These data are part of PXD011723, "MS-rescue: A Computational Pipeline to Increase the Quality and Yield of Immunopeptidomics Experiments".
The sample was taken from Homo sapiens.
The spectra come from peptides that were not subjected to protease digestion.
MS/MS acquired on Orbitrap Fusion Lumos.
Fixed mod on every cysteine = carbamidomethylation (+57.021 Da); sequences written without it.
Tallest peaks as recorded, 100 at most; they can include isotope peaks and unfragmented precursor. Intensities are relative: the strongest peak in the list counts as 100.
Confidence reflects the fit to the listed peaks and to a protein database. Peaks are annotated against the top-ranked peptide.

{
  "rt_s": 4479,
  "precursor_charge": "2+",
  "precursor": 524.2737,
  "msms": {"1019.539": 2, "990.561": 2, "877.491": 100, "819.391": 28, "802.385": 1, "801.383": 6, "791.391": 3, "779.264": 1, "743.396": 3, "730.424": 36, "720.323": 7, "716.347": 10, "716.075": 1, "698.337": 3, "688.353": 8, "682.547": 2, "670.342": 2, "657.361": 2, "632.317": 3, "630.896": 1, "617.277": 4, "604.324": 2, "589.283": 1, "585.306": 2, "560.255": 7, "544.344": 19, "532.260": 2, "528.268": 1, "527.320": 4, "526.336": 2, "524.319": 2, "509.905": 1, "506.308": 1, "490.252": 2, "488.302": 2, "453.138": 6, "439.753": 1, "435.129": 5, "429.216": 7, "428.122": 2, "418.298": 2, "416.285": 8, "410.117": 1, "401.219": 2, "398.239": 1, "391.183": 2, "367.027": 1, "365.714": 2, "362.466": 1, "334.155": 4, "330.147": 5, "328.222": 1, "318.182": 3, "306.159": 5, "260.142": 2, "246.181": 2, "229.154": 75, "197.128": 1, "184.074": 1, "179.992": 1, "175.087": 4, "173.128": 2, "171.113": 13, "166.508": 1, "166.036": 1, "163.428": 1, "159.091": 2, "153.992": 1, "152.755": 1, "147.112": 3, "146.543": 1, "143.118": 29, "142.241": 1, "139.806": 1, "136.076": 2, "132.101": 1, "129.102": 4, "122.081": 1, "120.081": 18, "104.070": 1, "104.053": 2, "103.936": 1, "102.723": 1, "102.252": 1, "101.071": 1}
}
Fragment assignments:
132.10: y1 +L
229.15: y2 +P
328.22: y3 +V
657.36: y6 +PTM
260.14: b2 +MK
391.18: b3 +M
589.28: b5 +PT
720.32: b6 +M
819.39: b7 +V
801.38: b7-H2O
791.39: a7
330.15: int(MPT)
429.22: int(PTMV)
104.05: Imm-M
802.39: b7-H2O 13C
Rank 1: MKMPTMVPL, 0.95
Chemical formula: C46H82N10O11S3
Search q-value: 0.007
From protein: Myc-associated zinc finger protein (MAZ, P56270)
Position in protein: 225-233
Taxon: Homo sapiens
Precursor neutral mass: 1046.533 Da